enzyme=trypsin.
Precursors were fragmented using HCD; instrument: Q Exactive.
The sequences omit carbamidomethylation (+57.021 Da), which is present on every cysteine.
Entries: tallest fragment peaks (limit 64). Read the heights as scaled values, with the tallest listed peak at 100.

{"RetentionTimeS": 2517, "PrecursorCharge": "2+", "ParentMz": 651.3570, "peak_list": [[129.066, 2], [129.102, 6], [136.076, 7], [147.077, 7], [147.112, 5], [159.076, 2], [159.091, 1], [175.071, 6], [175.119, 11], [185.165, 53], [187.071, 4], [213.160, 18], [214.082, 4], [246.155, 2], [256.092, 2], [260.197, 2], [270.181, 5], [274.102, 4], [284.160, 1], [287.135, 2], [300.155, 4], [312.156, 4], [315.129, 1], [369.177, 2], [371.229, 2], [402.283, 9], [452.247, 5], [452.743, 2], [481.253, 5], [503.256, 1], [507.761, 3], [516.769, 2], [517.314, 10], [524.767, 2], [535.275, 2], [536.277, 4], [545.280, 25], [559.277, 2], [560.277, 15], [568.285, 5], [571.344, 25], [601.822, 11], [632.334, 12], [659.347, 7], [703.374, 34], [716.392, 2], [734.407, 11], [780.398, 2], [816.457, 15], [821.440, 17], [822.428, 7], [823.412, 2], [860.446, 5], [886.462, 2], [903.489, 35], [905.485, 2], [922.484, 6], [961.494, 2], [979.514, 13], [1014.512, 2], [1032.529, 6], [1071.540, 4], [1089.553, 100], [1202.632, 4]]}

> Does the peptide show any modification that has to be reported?
The answer is no.

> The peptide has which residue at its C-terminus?
Arginine, written R.

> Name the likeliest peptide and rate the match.
#1 VIGESLADDVKR 0.99

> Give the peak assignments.
1089.55: y10+; 185.17: a2+; 903.49: y8+; 703.37: y6+; 545.28: y10++; 213.16: b2+; 816.46: y7+; 632.33: y5+; 175.12: y1+; 601.82: y11++; 517.31: y4+; 402.28: y3+; 1032.53: y9+; 452.25: y8++; 270.18: b3+; 187.07: internal-GE; 274.10: internal-GES; 1202.63: y11+; 1071.54: y10-H2O+; 536.28: y10-H2O++; 300.16: internal-IGE; 507.76: y9-H2O++; 516.77: y9++; 159.08: internal-GE-CO; 1014.51: y9-H2O+; 886.46: y8-NH3+; 256.09: internal-GES-H2O

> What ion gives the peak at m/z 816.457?
You are looking at y7+ at m/z 816.457, which corresponds to the last 7 residues (LADDVKR), charge 1+.

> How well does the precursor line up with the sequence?
Computed m/z 651.3566, giving +0.6 ppm error.

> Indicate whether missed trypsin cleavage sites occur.
Yes: after K11 (1 in all).

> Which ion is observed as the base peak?
Peak m/z 1089.553 -> y10+: the last 10 residues (GESLADDVKR), charge 1+.